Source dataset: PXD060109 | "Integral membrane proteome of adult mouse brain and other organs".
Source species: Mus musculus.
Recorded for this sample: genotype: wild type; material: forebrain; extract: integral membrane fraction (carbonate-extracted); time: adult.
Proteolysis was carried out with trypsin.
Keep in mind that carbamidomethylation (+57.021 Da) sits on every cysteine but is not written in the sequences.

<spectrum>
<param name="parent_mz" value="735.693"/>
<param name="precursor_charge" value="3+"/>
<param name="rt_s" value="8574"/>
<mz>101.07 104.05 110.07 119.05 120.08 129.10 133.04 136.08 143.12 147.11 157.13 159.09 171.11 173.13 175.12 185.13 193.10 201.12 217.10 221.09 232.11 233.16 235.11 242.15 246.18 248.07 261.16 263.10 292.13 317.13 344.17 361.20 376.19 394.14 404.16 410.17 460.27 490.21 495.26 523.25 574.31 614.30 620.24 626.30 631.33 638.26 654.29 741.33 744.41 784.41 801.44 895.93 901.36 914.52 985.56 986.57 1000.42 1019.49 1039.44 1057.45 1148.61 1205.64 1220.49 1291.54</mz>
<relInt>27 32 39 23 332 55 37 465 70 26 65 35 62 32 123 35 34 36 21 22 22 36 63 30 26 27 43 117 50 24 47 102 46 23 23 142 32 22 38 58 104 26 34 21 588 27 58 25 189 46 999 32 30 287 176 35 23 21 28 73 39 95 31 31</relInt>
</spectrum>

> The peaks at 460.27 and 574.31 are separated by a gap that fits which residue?
gap=114.04; residue=asparagine (N); residue mass=114.04

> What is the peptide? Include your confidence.
FDFLMSCVGYAIGLGNVWR
Estimated confidence: 0.99
Also possible: -

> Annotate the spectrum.
y1 175.12
y2 361.20
y3 460.27
y4 574.31
y5 631.33
y6 744.41
y7 801.44
y8 914.52
y9 985.56
y11 1205.64
b2 263.10
b3 410.17
b4 523.25
b5 654.29
b6 741.33
b7 901.36
b8 1000.42
b9 1057.45
b11 1291.54
y2-NH3 344.17
y5-NH3 614.30
y7-NH3 784.41
b9-H2O 1039.44
a2 235.11
a4 495.26
a5 626.30
int. IG-CO 143.12
int. AI-CO 157.13
int. IG 171.11
int. AI 185.13
int. GY-CO 193.10
int. GY 221.09
int. FL-CO 233.16
int. AIG 242.15
int. SC 248.07
int. FL 261.16
int. GYA 292.13
int. CVG 317.13
int. DFL 376.19
int. SCVG 404.16
imm. M 104.05
imm. F 120.08
imm. C(cam) 133.04
imm. Y 136.08
imm. W 159.09